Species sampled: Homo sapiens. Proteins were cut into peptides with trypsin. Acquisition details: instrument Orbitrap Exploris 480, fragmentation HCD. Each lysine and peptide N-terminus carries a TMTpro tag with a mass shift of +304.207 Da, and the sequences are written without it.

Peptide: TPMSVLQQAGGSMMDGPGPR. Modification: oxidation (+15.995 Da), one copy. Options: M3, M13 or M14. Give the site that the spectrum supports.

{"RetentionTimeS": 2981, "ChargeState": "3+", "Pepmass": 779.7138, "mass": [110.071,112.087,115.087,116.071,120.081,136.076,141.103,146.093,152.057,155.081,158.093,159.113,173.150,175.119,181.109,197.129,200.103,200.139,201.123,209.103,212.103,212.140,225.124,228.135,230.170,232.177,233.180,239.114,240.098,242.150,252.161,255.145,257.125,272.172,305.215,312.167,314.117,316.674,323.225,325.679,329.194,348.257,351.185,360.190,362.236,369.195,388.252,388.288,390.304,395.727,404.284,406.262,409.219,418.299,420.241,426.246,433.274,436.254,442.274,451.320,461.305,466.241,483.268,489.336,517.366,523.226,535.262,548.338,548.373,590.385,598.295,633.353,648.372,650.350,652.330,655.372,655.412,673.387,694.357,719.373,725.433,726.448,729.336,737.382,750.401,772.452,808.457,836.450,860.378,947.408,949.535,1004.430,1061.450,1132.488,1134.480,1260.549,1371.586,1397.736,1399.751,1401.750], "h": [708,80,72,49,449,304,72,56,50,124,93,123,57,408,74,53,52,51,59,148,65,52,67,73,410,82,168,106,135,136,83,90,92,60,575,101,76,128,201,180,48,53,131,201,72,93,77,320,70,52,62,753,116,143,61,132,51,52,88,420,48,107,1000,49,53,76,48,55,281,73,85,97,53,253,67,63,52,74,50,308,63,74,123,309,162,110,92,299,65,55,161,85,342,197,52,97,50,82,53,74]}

Result: site M3, TPM[+15.9949]SVLQQAGGSMMDGPGPR. Judged by b(4)+ at 737.382, b(5)+ at 836.450 and y(11)+ at 1061.450, the fit is to M3 and not to M13. For b(4)+ at 737.382, b(5)+ at 836.450 and y(11)+ at 1061.450, M3 gives a match and placement on M14 gives none.

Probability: 0.99
Fragment assignments: 483.268 is y(5)+; 406.262 is b(1)+; 305.215 is cleaved tag; 175.119 is y(1)+; 1061.450 is y(11)+; 737.382 is b(4)+; 719.373 is b(4)-H2O+; 836.450 is b(5)+; 650.350 is b(3)+; 1132.488 is y(12)+; 949.535 is b(6)+; 426.246 is y(4)+; 729.336 is y(7)+; 409.219 is y(4)-NH3+; 772.452 is b(5)-CH4SO+; 466.241 is y(5)-NH3+; 312.167 is y(3)-NH3+; 1260.549 is y(13)+; 158.093 is y(1)-NH3+; 257.125 is int. QAG; 808.457 is a(5)+; 255.145 is y(2)-NH3+; 1004.430 is y(10)+; 598.295 is y(6)+; 112.087 is imm(R-NH3); 673.387 is b(4)-CH4SO+; 860.378 is y(8)+; 212.103 is int. GPG; 272.172 is y(2)+; 947.408 is y(9)+; 1371.586 is y(14)-NH3+; 329.194 is y(3)+